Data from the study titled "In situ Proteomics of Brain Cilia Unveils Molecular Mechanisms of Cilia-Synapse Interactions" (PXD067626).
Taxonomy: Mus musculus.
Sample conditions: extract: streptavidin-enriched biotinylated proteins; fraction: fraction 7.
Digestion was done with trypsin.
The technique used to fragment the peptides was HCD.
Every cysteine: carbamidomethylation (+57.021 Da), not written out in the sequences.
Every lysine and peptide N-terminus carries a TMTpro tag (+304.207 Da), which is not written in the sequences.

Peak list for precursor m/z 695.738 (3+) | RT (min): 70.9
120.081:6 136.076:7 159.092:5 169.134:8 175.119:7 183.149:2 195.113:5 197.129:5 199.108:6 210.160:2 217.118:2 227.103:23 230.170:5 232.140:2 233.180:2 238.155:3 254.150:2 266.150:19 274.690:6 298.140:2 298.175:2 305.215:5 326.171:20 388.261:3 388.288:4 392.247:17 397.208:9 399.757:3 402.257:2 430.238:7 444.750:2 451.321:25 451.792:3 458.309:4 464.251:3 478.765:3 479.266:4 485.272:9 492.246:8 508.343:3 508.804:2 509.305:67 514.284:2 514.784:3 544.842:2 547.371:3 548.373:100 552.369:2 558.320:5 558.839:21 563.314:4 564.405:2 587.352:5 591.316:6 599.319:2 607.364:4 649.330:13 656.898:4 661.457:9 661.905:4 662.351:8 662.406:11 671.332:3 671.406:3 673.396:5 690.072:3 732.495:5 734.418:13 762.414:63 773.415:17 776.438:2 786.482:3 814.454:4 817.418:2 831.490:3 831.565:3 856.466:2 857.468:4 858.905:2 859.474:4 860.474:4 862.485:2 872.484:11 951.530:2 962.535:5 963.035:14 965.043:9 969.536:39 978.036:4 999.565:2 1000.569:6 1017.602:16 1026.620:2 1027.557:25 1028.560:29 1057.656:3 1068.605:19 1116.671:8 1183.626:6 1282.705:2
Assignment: RTGAIVDVPVGEELLGR
Estimated confidence: confident, 99%
Calculated mass: 2084.1914 Da
Share of listed intensity explained: 31%
Backbone bonds with an ion: 10 of 16
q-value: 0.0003
Observed mass: 2084.192 Da
Residues the ladder does not order: R1-I5, G11-E12
Fragment matches:
509.305,b7^2
969.536,y9
558.839,b8^2
1068.605,y10
773.415,y7
1017.602,b7
872.484,y8
485.272,y9^2
1116.671,b8
175.119,y1
1183.626,y11
1000.569,b7-NH3
305.215,intact tag
673.396,b4-NH3
587.352,y5
607.364,b9^2
458.309,y4
656.898,b10^2
814.454,b13^2
451.792,b6^2
786.482,b5-NH3
254.150,internal-PVG
862.485,b14-NH3^2
402.257,b5^2
951.530,y9-H2O
232.140,y2
1282.705,y12